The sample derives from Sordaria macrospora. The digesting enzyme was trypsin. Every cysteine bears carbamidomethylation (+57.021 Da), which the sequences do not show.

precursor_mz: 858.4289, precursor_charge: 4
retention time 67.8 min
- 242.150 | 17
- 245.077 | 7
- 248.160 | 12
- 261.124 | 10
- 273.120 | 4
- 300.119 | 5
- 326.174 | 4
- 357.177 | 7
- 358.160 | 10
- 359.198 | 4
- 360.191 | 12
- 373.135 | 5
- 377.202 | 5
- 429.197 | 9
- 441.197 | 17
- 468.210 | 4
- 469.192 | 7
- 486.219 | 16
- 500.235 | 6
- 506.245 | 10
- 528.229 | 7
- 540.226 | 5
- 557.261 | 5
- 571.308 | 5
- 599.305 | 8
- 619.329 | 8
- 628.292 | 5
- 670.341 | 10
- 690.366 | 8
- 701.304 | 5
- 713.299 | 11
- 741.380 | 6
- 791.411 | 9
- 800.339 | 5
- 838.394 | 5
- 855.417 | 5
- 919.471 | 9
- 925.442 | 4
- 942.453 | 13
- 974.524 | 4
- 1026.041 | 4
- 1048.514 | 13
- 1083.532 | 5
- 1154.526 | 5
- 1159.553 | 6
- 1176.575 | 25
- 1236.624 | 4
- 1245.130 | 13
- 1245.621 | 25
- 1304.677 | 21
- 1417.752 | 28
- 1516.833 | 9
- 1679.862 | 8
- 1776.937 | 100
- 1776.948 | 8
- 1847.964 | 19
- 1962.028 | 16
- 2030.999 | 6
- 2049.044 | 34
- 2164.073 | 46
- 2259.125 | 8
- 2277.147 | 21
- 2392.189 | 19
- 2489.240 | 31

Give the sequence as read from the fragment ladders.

The precursor ion (m/z 858.4289, charge 4+) has a neutral mass of 3429.686 Da.

y series, reading in from the C-terminus, initial value water plus a proton (19.018):
y2 248.160: +229.142 = a gap consistent with K + T
y3 377.202: +129.042 = E
y4 506.245: +129.043 = E
y5 619.329: +113.084 = L/I
y6 690.366: +71.037 = A
y7 791.411: +101.045 = T
y8 919.471: +128.060 = Q
y9 1048.514: +129.043 = E
y10 1176.575: +128.061 = Q
y11 1304.677: +128.102 = K
y12 1417.752: +113.075 = L/I
y13 1516.833: +99.081 = V
y15 1776.937: +260.104 = a gap consistent with L/I + M(+15.99), or P + Y
y16 1847.964: +71.027 = A
y18 2049.044: +201.080 = a gap consistent with N + S
y19 2164.073: +115.029 = D
y20 2277.147: +113.074 = L/I
y21 2392.189: +115.042 = D
y22 2489.240: +97.051 = P
Gap from the last y ion to MH+: 941.45 = unidentified residues

b ladder, starting at 1.007 for a proton, read from the N-terminus:
b2 242.150: +241.143 = a gap consistent with L/I + Q
b3 357.177: +115.027 = D
b4 486.219: +129.042 = E
b5 599.305: +113.086 = L/I
b6 670.341: +71.036 = A
b7 741.380: +71.039 = A
b8 855.417: +114.037 = N
b9 942.453: +87.036 = S
b11 1154.526: +212.073 = a gap consistent with D + P

The steps fix <gap 241.143>DELAANSPDLD<gap 201.080>A<gap 260.104>VLKQEQTALEE<gap 229.142>, where a mass stands for residues that they leave open. L is written for L/I.

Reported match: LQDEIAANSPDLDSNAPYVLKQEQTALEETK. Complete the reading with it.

241.143: LQ, 241.143 by calculation
201.080: SN, 201.075 by calculation
260.104: PY, 260.116 by calculation
229.142: TK, 229.143 by calculation
Whole peptide: calculated 3429.679 Da, measured 3429.686.

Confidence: 0.99
Peak assignments:
248.160 y2
377.202 y3
506.245 y4
619.329 y5
690.366 y6
791.411 y7
919.471 y8
1048.514 y9
1176.575 y10
1304.677 y11
1417.752 y12
1516.833 y13
1776.937 y15
1847.964 y16
1962.028 y17
2049.044 y18
2164.073 y19
2277.147 y20
2392.189 y21
2489.240 y22
1245.130 y22^2
242.150 b2
357.177 b3
486.219 b4
599.305 b5
670.341 b6
741.380 b7
855.417 b8
942.453 b9
1154.526 b11
1159.553 y10-NH3
468.210 b4-H2O
469.192 b4-NH3
838.394 b8-NH3
571.308 a5
245.077 DE internal
261.124 PY internal
273.120 ANS internal
300.119 SPD internal
326.174 PDL internal
358.160 DEI internal
360.191 PYV internal
373.135 QDE internal
429.197 DEIA internal
441.197 PDLD internal
528.229 PDLDS internal
1245.621 y22^2+i